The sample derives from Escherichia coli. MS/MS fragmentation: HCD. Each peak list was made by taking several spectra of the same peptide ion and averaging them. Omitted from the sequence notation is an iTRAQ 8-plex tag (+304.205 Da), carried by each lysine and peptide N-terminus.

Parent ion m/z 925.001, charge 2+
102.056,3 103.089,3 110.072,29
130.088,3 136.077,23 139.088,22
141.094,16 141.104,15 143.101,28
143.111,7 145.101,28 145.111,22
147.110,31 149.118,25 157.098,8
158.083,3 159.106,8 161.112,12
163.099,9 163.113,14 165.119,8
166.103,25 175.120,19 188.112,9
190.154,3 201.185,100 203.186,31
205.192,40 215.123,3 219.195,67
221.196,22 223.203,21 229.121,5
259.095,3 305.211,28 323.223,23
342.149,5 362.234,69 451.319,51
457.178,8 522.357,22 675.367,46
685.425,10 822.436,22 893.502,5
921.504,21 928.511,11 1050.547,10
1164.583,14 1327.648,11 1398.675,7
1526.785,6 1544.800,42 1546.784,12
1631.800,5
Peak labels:
y1 +K 451.319
y2 +A 522.357
y3 +Y 685.425
y5 +EN 928.511
b1 +G 362.234
b4 +PTD 675.367
b5 +F 822.436
b6 +V 921.504
b7 +E 1050.547
b8 +N 1164.583
b9 +Y 1327.648
b10 +A 1398.675
a6 893.502
immonium E 102.056
immonium Y 136.077
tag ion 305.211
Peptide: GPTDFVENYAK (confidence 99%)
PTMs: only the fixed ones
Elemental formula: C70[13C]14H129N19[15N]2O25
Source protein: Thymidine phosphorylase (deoA, P07650)
Organism: Escherichia coli
Order not shown by the fragments: P2-D4